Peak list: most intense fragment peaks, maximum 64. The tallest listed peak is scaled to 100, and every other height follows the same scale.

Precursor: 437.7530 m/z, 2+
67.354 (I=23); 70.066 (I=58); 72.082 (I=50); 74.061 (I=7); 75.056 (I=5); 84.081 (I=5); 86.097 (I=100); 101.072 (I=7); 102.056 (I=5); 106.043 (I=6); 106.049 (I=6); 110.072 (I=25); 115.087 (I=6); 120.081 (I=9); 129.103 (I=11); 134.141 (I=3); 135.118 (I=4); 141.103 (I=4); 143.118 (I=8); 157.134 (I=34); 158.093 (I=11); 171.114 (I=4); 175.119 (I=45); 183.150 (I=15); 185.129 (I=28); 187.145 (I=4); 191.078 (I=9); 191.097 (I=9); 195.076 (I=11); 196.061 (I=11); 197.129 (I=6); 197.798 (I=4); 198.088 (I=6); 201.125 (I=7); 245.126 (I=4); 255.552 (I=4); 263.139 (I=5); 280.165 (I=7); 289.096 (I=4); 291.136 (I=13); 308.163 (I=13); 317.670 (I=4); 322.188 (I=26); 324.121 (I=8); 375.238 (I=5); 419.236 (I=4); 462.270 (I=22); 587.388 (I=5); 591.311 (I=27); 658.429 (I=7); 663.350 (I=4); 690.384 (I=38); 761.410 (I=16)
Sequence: LAVESLSR
Confidence: secure, 99%
Alternatives: none
Calculated monoisotopic mass: 873.4920 Da
Precursor mass error: -0.6 ppm
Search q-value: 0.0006
From protein: Proteasome subunit alpha (prcA, A0ABY3ZA89)
Organism: Streptomyces rimosus
Ions assigned: Imm-L/I (86.097), Imm-V (72.082), y1 (175.119), y6 (690.384), a2 (157.134), b2 (185.129), y5 (591.311), y4 (462.270), y7 (761.410), y1-NH3 (158.093), int AV-CO (143.118), int SL (201.125), Imm-E (102.056), y3 (375.238), int AV (171.114), y2-NH3 (245.126)

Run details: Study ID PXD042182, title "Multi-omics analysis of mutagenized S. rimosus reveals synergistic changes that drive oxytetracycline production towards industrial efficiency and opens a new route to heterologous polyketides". Taxon: Streptomyces rimosus subsp. rimosus. The sample was digested using trypsin. Instrument used: Q Exactive HF. Fragment m/z values are singly charged equivalents where a charge could be assigned, and as recorded otherwise.